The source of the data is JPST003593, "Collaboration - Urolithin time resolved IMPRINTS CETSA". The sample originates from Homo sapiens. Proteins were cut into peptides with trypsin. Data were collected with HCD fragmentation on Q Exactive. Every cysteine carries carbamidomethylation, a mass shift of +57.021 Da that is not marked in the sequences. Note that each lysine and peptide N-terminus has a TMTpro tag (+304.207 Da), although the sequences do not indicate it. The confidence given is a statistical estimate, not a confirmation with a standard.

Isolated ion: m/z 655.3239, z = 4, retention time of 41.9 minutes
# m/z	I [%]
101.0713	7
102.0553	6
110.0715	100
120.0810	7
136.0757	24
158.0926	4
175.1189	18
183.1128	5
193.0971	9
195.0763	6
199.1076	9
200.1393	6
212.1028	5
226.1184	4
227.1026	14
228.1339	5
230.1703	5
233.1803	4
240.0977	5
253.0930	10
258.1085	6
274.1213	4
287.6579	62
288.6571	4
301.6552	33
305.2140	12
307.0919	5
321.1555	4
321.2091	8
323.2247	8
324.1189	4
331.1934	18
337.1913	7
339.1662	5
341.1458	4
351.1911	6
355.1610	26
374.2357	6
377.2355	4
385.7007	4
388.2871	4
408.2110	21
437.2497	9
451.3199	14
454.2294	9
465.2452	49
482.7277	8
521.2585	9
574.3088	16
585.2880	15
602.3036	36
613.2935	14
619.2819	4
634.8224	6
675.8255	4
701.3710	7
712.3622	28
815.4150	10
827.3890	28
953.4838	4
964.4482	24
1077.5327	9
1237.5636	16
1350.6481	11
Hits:
* CHVNPEQVICIHDVSSTYR - high
Modifications: only the fixed ones | Calculated monoisotopic mass: 2617.2702 Da | Precursor error: -1.4 ppm | Share of listed intensity explained: 77% | Bonds covered: 14 of 18 | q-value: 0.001 | Protein: CTP synthase 2 (CTPS2, Q9NRF8) | Neutral mass: 2617.266 Da | Order not shown by the fragments: P5-E6, S15-Y18
Ion assignments: imm(Q) (101.0713) | imm(E) (102.0553) | imm(H) (110.0715) | imm(Y) (136.0757) | y1-NH3+ (158.0926) | y1+ (175.1189) | internal PE-CO (199.1076) | internal QV-CO (200.1393) | internal NP (212.1028) | internal PE (227.1026) | internal QV (228.1339) | internal EQ-H2O (240.0977) | internal HD (253.0930) | internal EQ (258.1085) | internal IC (274.1213) | b2++ (301.6552) | cleaved tag (305.2140) | y2-NH3+ (321.1555) | internal NPE (341.1458) | b3++ (351.1911) | internal PEQ (355.1610) | b4++ (408.2110) | a1+ (437.2497) | internal PEQV (454.2294) | b1+ (465.2452) | y8++ (482.7277) | b6++ (521.2585) | a2+ (574.3088) | b7++ (585.2880) | b2+ (602.3036) | y5+ (613.2935) | y10++ (619.2819) | b8++ (634.8224) | y11++ (675.8255) | b3+ (701.3710) | y6+ (712.3622) | b4+ (815.4150) | y7+ (827.3890) | y8+ (964.4482) | y9+ (1077.5327) | y10+ (1237.5636) | y11+ (1350.6481)